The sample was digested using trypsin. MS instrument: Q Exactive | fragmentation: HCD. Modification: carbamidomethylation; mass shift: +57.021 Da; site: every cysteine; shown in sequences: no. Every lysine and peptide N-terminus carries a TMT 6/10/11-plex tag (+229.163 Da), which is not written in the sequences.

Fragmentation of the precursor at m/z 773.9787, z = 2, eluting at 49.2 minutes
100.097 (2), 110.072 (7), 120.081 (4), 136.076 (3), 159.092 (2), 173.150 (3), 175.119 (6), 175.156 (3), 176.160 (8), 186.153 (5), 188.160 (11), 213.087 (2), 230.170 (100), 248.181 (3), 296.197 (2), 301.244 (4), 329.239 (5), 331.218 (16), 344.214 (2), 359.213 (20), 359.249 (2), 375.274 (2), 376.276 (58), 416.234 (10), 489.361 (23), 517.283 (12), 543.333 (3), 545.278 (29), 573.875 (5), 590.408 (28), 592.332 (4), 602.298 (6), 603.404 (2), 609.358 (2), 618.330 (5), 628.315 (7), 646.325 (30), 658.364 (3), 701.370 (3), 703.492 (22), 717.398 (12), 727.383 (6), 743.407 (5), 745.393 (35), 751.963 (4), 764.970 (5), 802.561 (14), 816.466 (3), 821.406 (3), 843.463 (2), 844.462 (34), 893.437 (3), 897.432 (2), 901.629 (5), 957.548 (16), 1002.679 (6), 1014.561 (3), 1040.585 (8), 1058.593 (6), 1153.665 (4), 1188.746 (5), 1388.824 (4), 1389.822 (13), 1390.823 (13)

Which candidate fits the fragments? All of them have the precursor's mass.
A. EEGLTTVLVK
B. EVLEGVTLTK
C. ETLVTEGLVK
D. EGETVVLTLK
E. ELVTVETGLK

D, namely EGETVVLTLK.

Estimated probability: 99%
Assigned peaks: 376.276 (y(1)) | 489.361 (y(2)) | 590.408 (y(3)) | 703.492 (y(4)) | 802.561 (y(5)) | 901.629 (y(6)) | 1002.679 (y(7)) | 1188.746 (y(9)) | 359.213 (b(1)) | 416.234 (b(2)) | 545.278 (b(3)) | 646.325 (b(4)) | 745.393 (b(5)) | 844.462 (b(6)) | 957.548 (b(7)) | 1058.593 (b(8)) | 359.249 (y(1)-NH3) | 628.315 (b(4)-H2O) | 727.383 (b(5)-H2O) | 1040.585 (b(8)-H2O) | 1153.665 (b(9)-H2O) | 331.218 (a(1)) | 517.283 (a(3)) | 618.330 (a(4)) | 717.398 (a(5)) | 816.466 (a(6)) | 764.970 (parent-H2O^2) | 230.170 (cleaved tag)